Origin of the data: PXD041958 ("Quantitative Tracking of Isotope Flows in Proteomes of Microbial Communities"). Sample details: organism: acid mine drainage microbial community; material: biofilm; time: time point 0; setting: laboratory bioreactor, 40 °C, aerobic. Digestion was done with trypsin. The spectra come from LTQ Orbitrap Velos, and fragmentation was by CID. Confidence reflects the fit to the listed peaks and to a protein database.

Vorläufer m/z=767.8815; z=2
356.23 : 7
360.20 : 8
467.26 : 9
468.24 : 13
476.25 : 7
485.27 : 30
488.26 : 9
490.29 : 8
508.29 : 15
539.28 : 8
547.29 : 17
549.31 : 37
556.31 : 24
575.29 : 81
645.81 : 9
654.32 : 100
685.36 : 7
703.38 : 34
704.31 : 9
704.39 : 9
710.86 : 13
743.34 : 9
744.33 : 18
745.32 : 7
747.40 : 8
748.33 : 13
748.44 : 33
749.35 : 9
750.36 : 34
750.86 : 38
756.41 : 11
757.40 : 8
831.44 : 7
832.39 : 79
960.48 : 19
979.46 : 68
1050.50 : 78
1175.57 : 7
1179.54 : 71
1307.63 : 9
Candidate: NLKEAFAGESQANR (prob. 99%)
Modified residues: none
Monoisotopic mass: 1533.7536 Da
Precursor neutral mass: 1533.748 Da
Order taken from the database: A7-G8, A12-R14
Annotation:
356.23 : 7 <b3>
360.20 : 8 <y3>
467.26 : 9 <b4-H2O>
468.24 : 13 <b4-NH3>
476.25 : 7 <?>
485.27 : 30 <b4>
488.26 : 9 <y4>
490.29 : 8 <?>
508.29 : 15 <?>
539.28 : 8 <b5-NH3>
547.29 : 17 <?>
549.31 : 37 <?>
556.31 : 24 <b5>
575.29 : 81 <y5>
645.81 : 9 <y12-NH3^2>
654.32 : 100 <y12^2>
685.36 : 7 <b6-H2O>
703.38 : 34 <b6>
704.31 : 9 <?>
704.39 : 9 <?>
710.86 : 13 <y13^2>
743.34 : 9 <y7-H2O>
744.33 : 18 <y7-NH3>
745.32 : 7 <?>
747.40 : 8 <?>
748.33 : 13 <?>
748.44 : 33 <?>
749.35 : 9 <?>
750.36 : 34 <?>
750.86 : 38 <?>
756.41 : 11 <b7-H2O>
757.40 : 8 <?>
831.44 : 7 <b8>
832.39 : 79 <y8>
960.48 : 19 <b9>
979.46 : 68 <y9>
1050.50 : 78 <y10>
1175.57 : 7 <b11>
1179.54 : 71 <y11>
1307.63 : 9 <y12>